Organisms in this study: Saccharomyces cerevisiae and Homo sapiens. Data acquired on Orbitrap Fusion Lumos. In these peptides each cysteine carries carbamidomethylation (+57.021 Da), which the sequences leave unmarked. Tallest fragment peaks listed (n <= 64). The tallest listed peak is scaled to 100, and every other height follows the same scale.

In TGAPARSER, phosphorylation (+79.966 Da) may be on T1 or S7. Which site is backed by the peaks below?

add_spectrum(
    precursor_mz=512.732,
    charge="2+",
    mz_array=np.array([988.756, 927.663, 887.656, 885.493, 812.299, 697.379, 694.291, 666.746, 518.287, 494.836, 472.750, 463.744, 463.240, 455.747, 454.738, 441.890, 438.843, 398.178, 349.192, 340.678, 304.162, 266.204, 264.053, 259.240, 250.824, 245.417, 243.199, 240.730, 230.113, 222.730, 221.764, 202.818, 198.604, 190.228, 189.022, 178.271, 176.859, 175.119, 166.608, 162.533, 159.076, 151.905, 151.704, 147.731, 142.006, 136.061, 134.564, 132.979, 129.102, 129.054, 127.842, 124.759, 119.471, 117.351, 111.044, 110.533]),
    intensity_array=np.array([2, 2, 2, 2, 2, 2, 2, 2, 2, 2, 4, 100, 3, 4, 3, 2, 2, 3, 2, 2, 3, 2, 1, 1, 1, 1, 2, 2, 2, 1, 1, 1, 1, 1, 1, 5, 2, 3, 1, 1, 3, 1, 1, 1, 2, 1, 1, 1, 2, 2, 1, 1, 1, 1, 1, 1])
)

Site assignment: S7 (TGAPARS(+79.97)ER). A fit to b2 at 159.076, b3 at 230.113 and y6²⁺ at 398.178 is obtained with S7 and not with T1.

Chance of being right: 98%
Peak assignments:
159.076,b2
175.119,y1
230.113,b3
304.162,y2
349.192,y6-H3PO4²⁺
398.178,y6²⁺
463.744,p-H3PO4²⁺
697.379,y6-H3PO4